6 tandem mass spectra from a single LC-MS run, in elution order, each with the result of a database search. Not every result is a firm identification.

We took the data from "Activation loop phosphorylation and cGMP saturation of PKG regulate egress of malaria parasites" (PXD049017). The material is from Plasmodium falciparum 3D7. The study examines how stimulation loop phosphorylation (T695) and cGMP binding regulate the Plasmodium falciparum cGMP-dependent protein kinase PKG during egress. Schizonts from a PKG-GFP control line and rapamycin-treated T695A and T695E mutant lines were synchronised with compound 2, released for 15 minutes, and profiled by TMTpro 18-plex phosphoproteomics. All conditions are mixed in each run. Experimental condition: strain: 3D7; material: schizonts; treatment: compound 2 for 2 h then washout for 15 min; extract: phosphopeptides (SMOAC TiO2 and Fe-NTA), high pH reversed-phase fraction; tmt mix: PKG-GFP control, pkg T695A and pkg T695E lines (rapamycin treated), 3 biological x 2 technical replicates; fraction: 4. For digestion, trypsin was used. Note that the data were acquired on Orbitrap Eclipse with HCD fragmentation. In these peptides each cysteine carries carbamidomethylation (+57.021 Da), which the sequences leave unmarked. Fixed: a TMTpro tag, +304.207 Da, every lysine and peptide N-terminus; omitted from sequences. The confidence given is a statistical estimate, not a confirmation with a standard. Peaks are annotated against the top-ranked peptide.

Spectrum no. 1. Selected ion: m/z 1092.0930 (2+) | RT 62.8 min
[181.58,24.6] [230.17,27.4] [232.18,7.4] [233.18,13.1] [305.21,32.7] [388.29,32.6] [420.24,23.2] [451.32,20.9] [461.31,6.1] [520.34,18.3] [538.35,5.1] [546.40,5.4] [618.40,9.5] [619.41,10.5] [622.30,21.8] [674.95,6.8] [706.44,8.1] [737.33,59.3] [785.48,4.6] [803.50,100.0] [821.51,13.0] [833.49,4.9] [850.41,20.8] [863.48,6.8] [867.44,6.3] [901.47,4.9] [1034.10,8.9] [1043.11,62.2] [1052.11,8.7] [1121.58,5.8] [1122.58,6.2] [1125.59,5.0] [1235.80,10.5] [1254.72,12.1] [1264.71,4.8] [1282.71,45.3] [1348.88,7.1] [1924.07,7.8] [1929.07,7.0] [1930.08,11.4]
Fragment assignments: 451.32 is y1; 901.47 is y5; 420.24 is b1; 622.30 is b3; 737.33 is b4; 850.41 is b5; 1282.71 is b6; 520.34 is y2-H3PO4; 619.41 is y3-H3PO4; 706.44 is y4-H3PO4; 803.50 is y5-H3PO4; 1235.80 is y6-H3PO4; 618.40 is y6-H3PO4²⁺; 1348.88 is y7-H3PO4; 674.95 is y7-H3PO4²⁺; 833.49 is y10-H3PO4²⁺; 1264.71 is b6-H2O; 1254.72 is a6; 1043.11 is p-H3PO4²⁺; 546.40 is int. IK; 305.21 is cleaved tag
Best hit: DSDDIKPSVS(ph)K, moderate; else DSDDIKPS(ph)VSK, very weak
Protein match: P-type sodium-transporting ATPase4 (ATP4, A0A143ZZK9)

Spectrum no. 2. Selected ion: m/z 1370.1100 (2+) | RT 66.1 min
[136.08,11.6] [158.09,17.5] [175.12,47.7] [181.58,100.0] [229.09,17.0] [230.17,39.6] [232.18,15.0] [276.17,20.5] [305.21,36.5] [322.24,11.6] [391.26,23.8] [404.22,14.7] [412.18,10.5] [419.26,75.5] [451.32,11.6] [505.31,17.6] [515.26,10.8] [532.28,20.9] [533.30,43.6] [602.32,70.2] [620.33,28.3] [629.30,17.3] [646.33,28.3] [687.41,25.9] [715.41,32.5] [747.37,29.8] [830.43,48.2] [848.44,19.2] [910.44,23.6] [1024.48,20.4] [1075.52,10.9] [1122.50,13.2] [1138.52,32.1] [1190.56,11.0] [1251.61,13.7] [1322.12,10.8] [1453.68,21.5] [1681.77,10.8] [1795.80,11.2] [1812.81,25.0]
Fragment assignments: 175.12 is y1; 276.17 is y2; 404.22 is y3; 532.28 is y4; 646.33 is y5; 747.37 is y6; 910.44 is y7; 1024.48 is y8; 1138.52 is y9; 1251.61 is y10; 419.26 is b1; 533.30 is b2; 158.09 is y1-NH3; 515.26 is y4-NH3; 629.30 is y5-NH3; 602.32 is b3-H3PO4; 715.41 is b4-H3PO4; 830.43 is b5-H3PO4; 1075.52 is b7-H3PO4; 391.26 is a1; 505.31 is a2; 229.09 is int. NN; 136.08 is immonium Y; 305.21 is cleaved tag
Best hit: NNS(ph)IDMNNSNINNYTNQQTR, moderate; else NNSIDMNNS(ph)NINNYTNQQTR, very weak

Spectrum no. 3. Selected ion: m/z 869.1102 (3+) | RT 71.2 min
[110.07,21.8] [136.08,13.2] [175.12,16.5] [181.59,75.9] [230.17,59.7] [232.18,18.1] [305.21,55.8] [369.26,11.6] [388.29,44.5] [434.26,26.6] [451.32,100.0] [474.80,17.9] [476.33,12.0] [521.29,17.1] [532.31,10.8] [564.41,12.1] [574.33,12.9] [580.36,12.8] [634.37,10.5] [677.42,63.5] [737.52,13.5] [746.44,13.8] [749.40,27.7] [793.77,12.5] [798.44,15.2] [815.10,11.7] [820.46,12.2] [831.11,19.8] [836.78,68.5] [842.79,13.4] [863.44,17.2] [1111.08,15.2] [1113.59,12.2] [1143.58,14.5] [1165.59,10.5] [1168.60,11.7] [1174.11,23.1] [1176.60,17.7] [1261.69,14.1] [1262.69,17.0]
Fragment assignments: 175.12 is y1; 474.80 is y5²⁺; 532.31 is y6²⁺; 434.26 is b1; 521.29 is b2; 634.37 is b3; 749.40 is b4; 863.44 is b5; 1261.69 is y8-H3PO4; 305.21 is cleaved tag; 1262.69 is y8-H3PO4+i
Best hit: ESIDNLGNVDT(ph)DNNIKR, very strong
Formula: C93[13C]14H180N27[15N]4O41P
Matched intensity: 24%
Protein match: histone acetyltransferase (PF3D7_0823300, Q8IB67)

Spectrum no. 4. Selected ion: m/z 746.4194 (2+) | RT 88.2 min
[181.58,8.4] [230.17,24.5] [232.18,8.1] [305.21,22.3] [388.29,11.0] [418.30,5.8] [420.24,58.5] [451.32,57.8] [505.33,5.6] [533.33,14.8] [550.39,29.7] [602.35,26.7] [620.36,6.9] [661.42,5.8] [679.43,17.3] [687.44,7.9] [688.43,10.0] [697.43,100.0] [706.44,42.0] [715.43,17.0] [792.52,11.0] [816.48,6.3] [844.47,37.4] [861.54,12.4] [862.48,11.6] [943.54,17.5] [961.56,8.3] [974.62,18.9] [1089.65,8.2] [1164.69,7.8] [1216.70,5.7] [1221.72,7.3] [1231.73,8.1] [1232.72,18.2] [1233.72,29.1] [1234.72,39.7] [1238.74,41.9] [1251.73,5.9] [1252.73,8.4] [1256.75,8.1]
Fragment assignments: 451.32 is y1; 550.39 is y2; 679.43 is y3; 792.52 is y4; 420.24 is b1; 533.33 is b2; 661.42 is y3-H2O; 861.54 is y5-H3PO4; 974.62 is y6-H3PO4; 602.35 is b3-H3PO4; 715.43 is b4-H3PO4; 844.47 is b5-H3PO4; 943.54 is b6-H3PO4; 505.33 is a2; 697.43 is p-H3PO4²⁺; 305.21 is cleaved tag
Best hit: DLS(ph)LEVK, strong; else DIS(ph)IEVK, very weak
Formula: C51[13C]14H113N10[15N]4O22P
Matched intensity: 57%

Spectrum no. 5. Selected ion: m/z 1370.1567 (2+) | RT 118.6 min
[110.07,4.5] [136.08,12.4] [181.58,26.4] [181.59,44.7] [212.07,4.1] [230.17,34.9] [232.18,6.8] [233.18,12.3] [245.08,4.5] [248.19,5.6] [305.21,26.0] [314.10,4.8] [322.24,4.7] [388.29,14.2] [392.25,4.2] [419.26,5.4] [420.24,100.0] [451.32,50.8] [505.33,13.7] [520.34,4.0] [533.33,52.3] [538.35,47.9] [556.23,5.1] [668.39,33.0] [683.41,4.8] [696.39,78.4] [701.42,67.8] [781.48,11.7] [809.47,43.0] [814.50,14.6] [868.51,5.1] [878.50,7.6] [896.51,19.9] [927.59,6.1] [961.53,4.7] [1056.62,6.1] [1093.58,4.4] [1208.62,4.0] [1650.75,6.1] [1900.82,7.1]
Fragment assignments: 451.32 is y1; 538.35 is y2; 701.42 is y3; 814.50 is y4; 927.59 is y5; 1056.62 is y6; 420.24 is b1; 533.33 is b2; 696.39 is b3; 809.47 is b4; 896.51 is b5; 520.34 is y2-H2O; 683.41 is y3-H2O; 878.50 is b5-H2O; 1093.58 is b7-CH4SO; 1208.62 is b8-CH4SO; 392.25 is a1; 505.33 is a2; 668.39 is a3; 781.48 is a4; 868.51 is a5; 245.08 is int. ED; 136.08 is immonium Y; 305.21 is cleaved tag
Best hit: DLYLSM(ox)NDS(ph)EDELIYSK, strong
Formula: C104[13C]14H186N21[15N]4O44PS
Matched intensity: 76%
Protein match: Putative E3 ubiquitin-protein ligase protein PFF1365c (PFF1365c, C6KTB7)

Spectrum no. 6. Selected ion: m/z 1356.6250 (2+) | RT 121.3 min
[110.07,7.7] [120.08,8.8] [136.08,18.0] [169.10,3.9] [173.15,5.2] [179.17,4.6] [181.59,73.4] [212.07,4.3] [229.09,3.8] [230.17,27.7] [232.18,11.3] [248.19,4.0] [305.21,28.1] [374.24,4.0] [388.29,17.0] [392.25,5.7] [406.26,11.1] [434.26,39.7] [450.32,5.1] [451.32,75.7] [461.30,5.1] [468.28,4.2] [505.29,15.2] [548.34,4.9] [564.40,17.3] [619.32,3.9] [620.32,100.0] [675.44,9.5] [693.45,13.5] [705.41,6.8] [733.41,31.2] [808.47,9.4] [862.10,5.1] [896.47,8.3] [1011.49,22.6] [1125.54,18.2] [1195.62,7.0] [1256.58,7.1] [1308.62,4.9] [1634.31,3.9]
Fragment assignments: 451.32 is y1; 564.40 is y2; 693.45 is y3; 808.47 is y4; 434.26 is b1; 505.29 is b2; 620.32 is b3; 733.41 is b4; 896.47 is b5; 1011.49 is b6; 1125.54 is b7; 1256.58 is b8; 675.44 is y3-H2O; 1195.62 is y8-H3PO4; 406.26 is a1; 705.41 is a4; 120.08 is immonium F; 136.08 is immonium Y; 305.21 is cleaved tag
Best hit: EADIYDNMYS(ph)NGFDEIK, strong
Formula: C104[13C]14H177N22[15N]4O42PS
Matched intensity: 68%
Protein match: O-phosphoseryl-tRNA(Sec) selenium transferase (PF3D7_1205100, Q8I5Z4)